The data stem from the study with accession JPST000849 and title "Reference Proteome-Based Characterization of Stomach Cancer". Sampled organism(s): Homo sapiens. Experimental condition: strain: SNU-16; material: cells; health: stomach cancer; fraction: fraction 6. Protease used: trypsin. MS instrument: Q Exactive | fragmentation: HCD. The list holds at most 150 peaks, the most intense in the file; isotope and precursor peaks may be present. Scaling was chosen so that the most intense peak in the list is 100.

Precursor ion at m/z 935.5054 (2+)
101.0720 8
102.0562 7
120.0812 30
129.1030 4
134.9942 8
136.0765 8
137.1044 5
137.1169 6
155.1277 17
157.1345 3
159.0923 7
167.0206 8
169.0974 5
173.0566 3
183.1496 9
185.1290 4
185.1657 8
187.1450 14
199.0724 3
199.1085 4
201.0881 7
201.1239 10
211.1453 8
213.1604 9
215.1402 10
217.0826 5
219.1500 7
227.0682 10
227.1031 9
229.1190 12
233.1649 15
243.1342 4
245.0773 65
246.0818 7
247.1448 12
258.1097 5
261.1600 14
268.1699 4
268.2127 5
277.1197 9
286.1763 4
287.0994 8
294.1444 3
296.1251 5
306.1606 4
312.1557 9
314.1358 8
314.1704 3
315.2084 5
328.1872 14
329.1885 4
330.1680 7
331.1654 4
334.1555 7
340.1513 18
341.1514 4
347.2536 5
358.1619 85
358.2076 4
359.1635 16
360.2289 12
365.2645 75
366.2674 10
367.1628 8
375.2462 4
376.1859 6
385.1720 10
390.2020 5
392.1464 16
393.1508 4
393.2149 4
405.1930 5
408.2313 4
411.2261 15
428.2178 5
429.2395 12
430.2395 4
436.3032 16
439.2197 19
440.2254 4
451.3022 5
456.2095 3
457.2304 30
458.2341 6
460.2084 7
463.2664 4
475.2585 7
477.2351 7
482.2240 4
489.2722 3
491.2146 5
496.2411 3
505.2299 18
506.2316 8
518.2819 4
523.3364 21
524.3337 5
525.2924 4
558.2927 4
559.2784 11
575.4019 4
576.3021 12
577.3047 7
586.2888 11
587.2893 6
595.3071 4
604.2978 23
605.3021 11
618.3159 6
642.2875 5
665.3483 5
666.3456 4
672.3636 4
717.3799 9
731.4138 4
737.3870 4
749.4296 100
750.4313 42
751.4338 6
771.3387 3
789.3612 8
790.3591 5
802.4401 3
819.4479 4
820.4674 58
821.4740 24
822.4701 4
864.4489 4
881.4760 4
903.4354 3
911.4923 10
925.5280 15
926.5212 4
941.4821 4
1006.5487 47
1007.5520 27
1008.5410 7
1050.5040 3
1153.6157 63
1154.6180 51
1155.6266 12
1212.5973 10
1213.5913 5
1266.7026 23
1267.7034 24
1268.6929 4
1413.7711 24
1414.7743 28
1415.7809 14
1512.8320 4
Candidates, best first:
1. EDLVFIFWAPESAPLK[+8.0142] 0.90
Modifications: a heavy SILAC label on K16
Mass error: +8.5 ppm
Cleavages seen: 13 of 15
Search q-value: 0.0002
Ion assignments:
102.0562 → a1+
120.0812 → F immonium
137.1169 → y1-H2O+
155.1277 → y1+
159.0923 → W immonium
169.0974 → AP internal
183.1496 → PL-CO internal
185.1657 → LV-CO internal
199.1085 → PE-CO internal
201.1239 → DL-CO internal
211.1453 → PL internal
213.1604 → LV internal
217.0826 → a2+
219.1500 → VF-CO internal
227.0682 → b2-H2O+
227.1031 → PE internal
229.1190 → DL internal
233.1649 → FI-CO internal
245.0773 → b2+
246.0818 → b2+ isotope
247.1448 → VF internal
261.1600 → FI internal
268.2127 → y2+
296.1251 → PES-H2O internal
306.1606 → FW-CO internal
314.1358 → PES internal
328.1872 → DLV internal
329.1885 → DLV internal isotope
330.1680 → a3+
334.1555 → FW internal
340.1513 → b3-H2O+
341.1514 → b3-H2O+ isotope
347.2536 → y3-H2O+
358.1619 → b3+
359.1635 → b3+ isotope
360.2289 → LVF internal
365.2645 → y3+
366.2674 → y3+ isotope
385.1720 → APES internal
405.1930 → FWA internal
408.2313 → FIF internal
436.3032 → y4+
439.2197 → b4-H2O+
440.2254 → b4-H2O+ isotope
457.2304 → b4+
458.2341 → b4+ isotope
475.2585 → DLVF internal
482.2240 → PESAP internal
523.3364 → y5+
576.3021 → a5+
577.3047 → a5+ isotope
586.2888 → b5-H2O+
587.2893 → b5-H2O+ isotope
595.3071 → PESAPL internal
604.2978 → b5+
605.3021 → b5+ isotope
717.3799 → b6+
731.4138 → y7-H2O+
749.4296 → y7+
750.4313 → y7+ isotope
751.4338 → y7+ 2nd isotope
820.4674 → y8+
821.4740 → y8+ isotope
822.4701 → y8+ 2nd isotope
864.4489 → b7+
1006.5487 → y9+
1007.5520 → y9+ isotope
1153.6157 → y10+
1154.6180 → y10+ isotope
1155.6266 → y10+ 2nd isotope
1266.7026 → y11+
1267.7034 → y11+ isotope
1413.7711 → y12+
1414.7743 → y12+ isotope
1415.7809 → y12+ 2nd isotope
1512.8320 → y13+